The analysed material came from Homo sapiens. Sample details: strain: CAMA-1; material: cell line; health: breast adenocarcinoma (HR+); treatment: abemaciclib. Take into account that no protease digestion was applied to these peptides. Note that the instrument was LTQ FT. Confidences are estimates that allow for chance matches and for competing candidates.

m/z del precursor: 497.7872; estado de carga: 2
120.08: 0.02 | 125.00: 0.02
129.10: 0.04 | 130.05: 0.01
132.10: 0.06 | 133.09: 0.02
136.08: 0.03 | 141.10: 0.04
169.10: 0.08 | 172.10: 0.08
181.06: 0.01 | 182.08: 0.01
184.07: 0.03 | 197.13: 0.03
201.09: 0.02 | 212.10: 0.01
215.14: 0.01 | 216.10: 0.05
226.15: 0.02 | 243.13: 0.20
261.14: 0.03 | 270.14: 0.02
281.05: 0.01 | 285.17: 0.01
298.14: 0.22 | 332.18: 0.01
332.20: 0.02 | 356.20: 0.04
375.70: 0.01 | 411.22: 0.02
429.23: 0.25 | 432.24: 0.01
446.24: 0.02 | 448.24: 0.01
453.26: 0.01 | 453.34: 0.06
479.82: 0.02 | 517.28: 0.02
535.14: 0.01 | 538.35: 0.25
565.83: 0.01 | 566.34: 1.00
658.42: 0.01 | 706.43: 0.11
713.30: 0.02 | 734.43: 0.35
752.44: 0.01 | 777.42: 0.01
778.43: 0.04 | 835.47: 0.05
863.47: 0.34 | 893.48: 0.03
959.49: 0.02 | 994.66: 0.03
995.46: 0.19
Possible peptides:
- RQAPIPAEL	confident, 99%
Formula: C44H75N13O13
Calculated mass: 993.5607 Da
Mass error: -0.9 ppm
Intensity explained: 77%
Source protein: Chloride intracellular channel protein 3 (CLIC3, O95833)
Residues: 191-199
Order taken from the database: R1-Q2
Assignments:
132.10 → y1
261.14 → y2
332.18 → y3
429.23 → y4
285.17 → b2
356.20 → b3
453.26 → b4
566.34 → b5
332.20 → b6++
734.43 → b7
863.47 → b8
432.24 → b8++
243.13 → y2-H2O
411.22 → y4-H2O
538.35 → a5
706.43 → a7
835.47 → a8
141.10 → internal AP-CO
169.10 → internal AP
201.09 → internal AE
298.14 → internal PAE